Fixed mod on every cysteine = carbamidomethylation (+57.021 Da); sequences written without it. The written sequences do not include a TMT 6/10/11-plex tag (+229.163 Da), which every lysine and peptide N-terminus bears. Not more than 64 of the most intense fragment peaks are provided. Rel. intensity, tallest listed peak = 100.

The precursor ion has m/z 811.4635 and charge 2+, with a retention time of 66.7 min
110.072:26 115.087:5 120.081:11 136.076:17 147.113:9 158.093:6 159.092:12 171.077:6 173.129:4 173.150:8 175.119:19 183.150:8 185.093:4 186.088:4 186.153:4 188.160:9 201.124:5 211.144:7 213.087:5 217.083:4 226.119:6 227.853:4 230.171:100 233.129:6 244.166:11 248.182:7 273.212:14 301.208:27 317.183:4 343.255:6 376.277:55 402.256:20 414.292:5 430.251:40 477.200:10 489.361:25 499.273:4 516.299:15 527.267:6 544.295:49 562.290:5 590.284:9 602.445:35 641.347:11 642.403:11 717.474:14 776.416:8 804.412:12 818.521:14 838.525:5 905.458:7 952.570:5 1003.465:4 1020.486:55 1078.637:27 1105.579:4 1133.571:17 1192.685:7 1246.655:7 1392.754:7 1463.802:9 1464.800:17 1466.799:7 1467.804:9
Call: AENPYTDIIK
P(correct): 0.99
PTMs: only the fixed ones | Formula: C68[13C]8H122N14[15N]2O22 | Share of listed intensity explained: 69% | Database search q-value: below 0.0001 | Source protein: Dynein light intermediate chain (Dlic, Q9VZ20) | Protein's organism: Drosophila melanogaster | Neutral mass: 1620.912 Da | Order not shown by the fragments: none
Assigned peaks: 230.17 [cleaved tag]; 1020.49 [b7]; 376.28 [y1]; 544.30 [b3]; 430.25 [b2]; 602.45 [y3]; 1078.64 [y7]; 301.21 [b1]; 489.36 [y2]; 402.26 [a2]; 136.08 [Imm-Y]; 1133.57 [b8]; 516.30 [a3]; 273.21 [a1]; 818.52 [y5]; 717.47 [y4]; 804.41 [b5]; 641.35 [b4]; 477.20 [internal PYTD]; 590.28 [internal PYTDI]; 776.42 [a5]; 1192.69 [y8]; 905.46 [b6]; 1246.66 [b9]; 527.27 [b3-NH3]; 217.08 [internal TD]; 1105.58 [a8]; 1003.47 [b7-NH3]

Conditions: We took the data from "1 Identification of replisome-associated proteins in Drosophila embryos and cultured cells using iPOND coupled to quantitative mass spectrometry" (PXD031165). Organism of origin: Drosophila melanogaster. Conditions of this sample: extract: iPOND streptavidin pull-down of EdU-labelled nascent chromatin; multiplexed conditions: EdU pulse and thymidine chase replicates. Protein cleavage by trypsin. The spectra were recorded with HCD fragmentation.